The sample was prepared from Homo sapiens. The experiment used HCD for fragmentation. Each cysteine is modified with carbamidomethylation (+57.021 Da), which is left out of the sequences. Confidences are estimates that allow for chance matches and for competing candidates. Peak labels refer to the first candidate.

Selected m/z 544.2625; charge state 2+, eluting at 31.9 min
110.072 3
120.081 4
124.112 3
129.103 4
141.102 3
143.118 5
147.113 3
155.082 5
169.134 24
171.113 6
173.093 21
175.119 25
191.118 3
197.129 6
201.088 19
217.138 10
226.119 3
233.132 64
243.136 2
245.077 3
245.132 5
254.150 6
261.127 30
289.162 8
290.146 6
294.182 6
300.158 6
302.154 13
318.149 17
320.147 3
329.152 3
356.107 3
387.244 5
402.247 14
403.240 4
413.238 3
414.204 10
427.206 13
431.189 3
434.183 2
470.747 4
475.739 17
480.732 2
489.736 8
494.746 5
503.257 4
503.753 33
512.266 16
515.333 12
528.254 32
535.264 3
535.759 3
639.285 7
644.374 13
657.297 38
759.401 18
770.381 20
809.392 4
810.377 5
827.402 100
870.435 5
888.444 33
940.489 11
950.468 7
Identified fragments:
110.072  Imm-H
143.118  internal-LG-CO
171.113  internal-LG
175.119  y1
197.129  b2-CH4SO
233.132  a2
243.136  internal-LE
254.150  b3-CH4SO
261.127  b2
290.146  y2
300.158  internal-GLE
318.149  b3
320.147  y5-H2O^2+
329.152  y5^2+
413.238  internal-LGLE
414.204  y7^2+
427.206  y3
470.747  y8^2+
512.266  p-CH4SO^2+
528.254  y4
535.264  p-H2O^2+
639.285  y5-H2O
657.297  y5
770.381  y6
809.392  y7-H2O
810.377  y7-NH3
827.402  y7
940.489  y8
Possible peptides: {"M[Oxidation]LGLETHDR": 0.99}
Formula: C44H74N14O16S
Theoretical neutral mass: 1086.5128 Da
Error: -2.2 ppm
Cleavages seen: 8 of 8
From protein: COP9 signalosome complex subunit 5 (COPS5, Q92905)
Protein's organism: Homo sapiens
Observed mass: 1086.510 Da